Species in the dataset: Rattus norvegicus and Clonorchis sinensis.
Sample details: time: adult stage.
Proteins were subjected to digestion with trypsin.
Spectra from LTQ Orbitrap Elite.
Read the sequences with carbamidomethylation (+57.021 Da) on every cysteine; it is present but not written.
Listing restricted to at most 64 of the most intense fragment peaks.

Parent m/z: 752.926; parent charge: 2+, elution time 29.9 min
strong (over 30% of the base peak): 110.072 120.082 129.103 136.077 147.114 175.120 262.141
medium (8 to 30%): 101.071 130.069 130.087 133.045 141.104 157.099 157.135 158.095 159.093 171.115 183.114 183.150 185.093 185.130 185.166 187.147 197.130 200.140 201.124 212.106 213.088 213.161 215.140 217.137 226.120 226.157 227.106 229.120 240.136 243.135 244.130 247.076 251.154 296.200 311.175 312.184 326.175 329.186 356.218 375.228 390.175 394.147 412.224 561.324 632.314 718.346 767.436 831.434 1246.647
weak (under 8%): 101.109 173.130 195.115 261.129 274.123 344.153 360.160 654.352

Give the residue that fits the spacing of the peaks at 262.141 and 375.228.
Taking the difference yields 113.087, in agreement with leucine or isoleucine (L/I), residue mass 113.084.

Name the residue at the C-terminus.
Lysine, i.e. K.

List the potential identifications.
KAEM(+15.99)LELLSVLDK
Confidence: secure

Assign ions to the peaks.
a1 = 101.11; y1-H2O = 129.10; y1-NH3 = 130.09; y1 = 147.11; b2-NH3 = 183.11; b2 = 200.14; y2-H2O = 244.13; y2 = 262.14; b3-H2O = 311.18; b3 = 329.19; internal-LEL = 356.22; y3 = 375.23; internal-EM(+15.99)L = 390.18; b4-CH4SO = 412.22; y5 = 561.32; b6-CH4SO = 654.35; b6 = 718.35; b7-CH4SO = 767.44; b7 = 831.43

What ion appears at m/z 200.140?
The peak at m/z 200.140 is the ion b2, which here means the first 2 residues (KA), charge 1+.

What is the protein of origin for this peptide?
Uncharacterized protein (CLF_104621, G7YNX5, Clonorchis sinensis), residues 7 to 19.